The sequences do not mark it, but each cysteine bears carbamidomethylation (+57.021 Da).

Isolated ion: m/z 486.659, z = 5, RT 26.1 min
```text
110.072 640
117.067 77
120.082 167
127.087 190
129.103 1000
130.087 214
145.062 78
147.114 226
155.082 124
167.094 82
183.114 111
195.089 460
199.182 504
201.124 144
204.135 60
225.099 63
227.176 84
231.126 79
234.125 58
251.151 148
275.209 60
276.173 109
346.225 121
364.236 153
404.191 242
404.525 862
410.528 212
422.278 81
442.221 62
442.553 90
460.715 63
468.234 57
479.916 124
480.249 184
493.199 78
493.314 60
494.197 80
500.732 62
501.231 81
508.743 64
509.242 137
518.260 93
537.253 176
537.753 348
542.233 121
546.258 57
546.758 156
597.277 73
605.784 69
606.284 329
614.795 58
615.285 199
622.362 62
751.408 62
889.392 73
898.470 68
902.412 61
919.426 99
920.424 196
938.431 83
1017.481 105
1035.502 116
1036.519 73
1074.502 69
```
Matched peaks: y1-H2O (129.103) | immonium H (110.072) | y1 (147.114) | y1-NH3 (130.087) | immonium F (120.082) | y3 (422.278) | b2 (145.062) | a2 (117.067) | y7 (898.470) | y5 (622.362) | y6 (751.408) | y4 (493.314) | y2 (275.209)
Peptide call: SGNEKGELKVSHKHFEEAFKK, probability 90%
Elemental formula: C108H169N31O33; Calculated monoisotopic mass: 2428.2499 Da; Source protein: Nuclear valosin-containing protein-like (NVL, O15381); Residues: 814-834

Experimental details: Sampled organism(s): Homo sapiens. Enzyme used for proteolysis: trypsin. Tandem mass spectra were obtained by HCD.